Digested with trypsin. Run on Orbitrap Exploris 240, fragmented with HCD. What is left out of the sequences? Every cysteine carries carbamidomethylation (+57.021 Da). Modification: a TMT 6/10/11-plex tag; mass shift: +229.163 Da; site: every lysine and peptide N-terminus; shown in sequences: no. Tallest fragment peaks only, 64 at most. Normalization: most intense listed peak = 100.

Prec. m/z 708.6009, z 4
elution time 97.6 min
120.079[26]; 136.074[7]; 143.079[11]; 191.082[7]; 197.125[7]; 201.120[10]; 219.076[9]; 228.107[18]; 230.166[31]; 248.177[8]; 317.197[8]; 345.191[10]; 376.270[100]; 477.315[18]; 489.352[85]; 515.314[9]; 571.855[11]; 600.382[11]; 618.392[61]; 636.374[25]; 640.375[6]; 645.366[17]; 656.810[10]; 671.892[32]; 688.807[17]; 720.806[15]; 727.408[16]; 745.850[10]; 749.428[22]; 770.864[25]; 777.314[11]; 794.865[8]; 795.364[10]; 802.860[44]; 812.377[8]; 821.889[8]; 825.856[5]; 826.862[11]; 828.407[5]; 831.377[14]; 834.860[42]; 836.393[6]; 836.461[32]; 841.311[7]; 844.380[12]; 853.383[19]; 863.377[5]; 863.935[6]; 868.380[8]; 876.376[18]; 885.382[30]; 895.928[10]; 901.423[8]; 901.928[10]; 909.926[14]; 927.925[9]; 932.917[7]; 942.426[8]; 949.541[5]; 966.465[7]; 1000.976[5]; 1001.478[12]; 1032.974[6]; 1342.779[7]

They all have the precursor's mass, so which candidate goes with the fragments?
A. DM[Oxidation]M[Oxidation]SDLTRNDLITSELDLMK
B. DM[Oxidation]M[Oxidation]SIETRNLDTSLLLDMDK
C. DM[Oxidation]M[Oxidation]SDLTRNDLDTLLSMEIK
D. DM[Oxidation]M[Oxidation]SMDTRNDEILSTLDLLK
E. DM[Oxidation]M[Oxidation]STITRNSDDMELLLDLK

C; DM[Oxidation]M[Oxidation]SDLTRNDLDTLLSMEIK. How many b and y ions does each candidate match? 5 for A, 2 for B, 11 for C, 3 for D and 3 for E.

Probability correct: 99%
Ion assignments: y1 (376.270) | y2 (489.352) | y3 (618.392) | y4 (749.428) | y5 (836.461) | y6 (949.541) | b1 (345.191) | b5 (841.311) | b10²⁺ (720.806) | b12²⁺ (834.860) | b13²⁺ (885.382) | y3-H2O (600.382) | b5-CH4SO (777.314) | b12-H2O²⁺ (825.856) | b13-H2O²⁺ (876.376) | b14-H2O²⁺ (932.917) | b16-H2O²⁺ (1032.974) | a1 (317.197) | internal-SM-CO (191.082) | internal-LS (201.120) | internal-SM (219.076) | cleaved tag (230.166)